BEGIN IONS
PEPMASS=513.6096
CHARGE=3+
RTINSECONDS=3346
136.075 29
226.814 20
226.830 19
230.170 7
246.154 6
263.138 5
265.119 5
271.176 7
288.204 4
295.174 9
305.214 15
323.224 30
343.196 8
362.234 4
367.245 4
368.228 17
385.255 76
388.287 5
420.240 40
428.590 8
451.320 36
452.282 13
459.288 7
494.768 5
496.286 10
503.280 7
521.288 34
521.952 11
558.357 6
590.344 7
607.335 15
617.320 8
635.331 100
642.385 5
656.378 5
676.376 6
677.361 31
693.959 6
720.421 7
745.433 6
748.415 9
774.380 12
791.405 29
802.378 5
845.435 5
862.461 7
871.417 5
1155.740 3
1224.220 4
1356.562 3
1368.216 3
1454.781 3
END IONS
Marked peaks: {"635.33": "b3", "385.26": "y3", "420.24": "b1", "521.29": "b2", "677.36": "y5", "136.08": "immonium Y", "791.41": "y6", "368.23": "y3-NH3", "607.34": "a3", "305.21": "cleaved tag", "774.38": "y6-NH3", "496.29": "y4-H2O", "748.42": "b4", "617.32": "b3-H2O", "720.42": "a4", "503.28": "b2-H2O", "862.46": "b5", "271.18": "y2-NH3", "845.44": "b5-NH3", "288.20": "y2", "367.25": "y3-H2O"}
Sequence: [TMTpro]-DTNLNYEPLR
Certainty: 0.99
Alternative assignments: none
Formula: C61[13C]7H108N16[15N]2O22
Precursor mass error: +0.6 ppm
Cleavages seen: 7 of 9
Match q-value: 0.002
Source protein: UDP-N-acetylmuramoylalanine--D-glutamate ligase (murD, Q6MIF8)

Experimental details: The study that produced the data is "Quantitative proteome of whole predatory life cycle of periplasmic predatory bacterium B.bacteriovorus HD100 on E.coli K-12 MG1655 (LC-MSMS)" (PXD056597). Taxonomy: Bdellovibrio bacteriovorus HD100. Experimental condition: strain: HD100 and K-12 MG1655; material: cell pellet; genotype: wild type; medium: Ca/HEPES buffer. Enzyme used for proteolysis: trypsin. Acquired on Orbitrap Fusion Lumos.